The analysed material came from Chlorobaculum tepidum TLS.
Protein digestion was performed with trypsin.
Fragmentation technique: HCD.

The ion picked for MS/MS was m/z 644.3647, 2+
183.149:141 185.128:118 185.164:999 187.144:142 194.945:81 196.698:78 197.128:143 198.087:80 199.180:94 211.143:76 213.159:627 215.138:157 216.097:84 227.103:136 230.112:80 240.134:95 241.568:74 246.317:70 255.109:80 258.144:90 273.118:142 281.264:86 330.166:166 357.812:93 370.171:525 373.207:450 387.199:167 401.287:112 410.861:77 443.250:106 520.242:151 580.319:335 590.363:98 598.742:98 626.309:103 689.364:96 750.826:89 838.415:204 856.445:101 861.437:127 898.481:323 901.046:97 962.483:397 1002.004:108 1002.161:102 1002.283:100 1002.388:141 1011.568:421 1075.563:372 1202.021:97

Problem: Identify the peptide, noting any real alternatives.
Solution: IVITDLLM(ox)PEK
Match probability: 99%

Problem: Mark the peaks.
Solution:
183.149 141 unassigned
185.128 118 unassigned
185.164 999 a(2)
187.144 142 unassigned
194.945 81 unassigned
196.698 78 unassigned
197.128 143 unassigned
198.087 80 unassigned
199.180 94 unassigned
211.143 76 unassigned
213.159 627 b(2)
215.138 157 unassigned
216.097 84 unassigned
227.103 136 unassigned
230.112 80 unassigned
240.134 95 unassigned
241.568 74 unassigned
246.317 70 unassigned
255.109 80 unassigned
258.144 90 y(2)-H2O
273.118 142 unassigned
281.264 86 unassigned
330.166 166 int. ITD
357.812 93 unassigned
370.171 525 unassigned
373.207 450 y(3)
387.199 167 unassigned
401.287 112 unassigned
410.861 77 unassigned
443.250 106 int. ITDL
520.242 151 y(4)
580.319 335 unassigned
590.363 98 unassigned
598.742 98 unassigned
626.309 103 unassigned
689.364 96 unassigned
750.826 89 unassigned
838.415 204 unassigned
856.445 101 unassigned
861.437 127 y(7)
898.481 323 y(8)-CH4SO
901.046 97 unassigned
962.483 397 y(8)
1002.004 108 unassigned
1002.161 102 unassigned
1002.283 100 unassigned
1002.388 141 unassigned
1011.568 421 y(9)-CH4SO
1075.563 372 y(9)
1202.021 97 unassigned

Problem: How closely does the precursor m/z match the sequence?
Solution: Compared with the calculated m/z (644.3651), the error amounts to -0.6 ppm.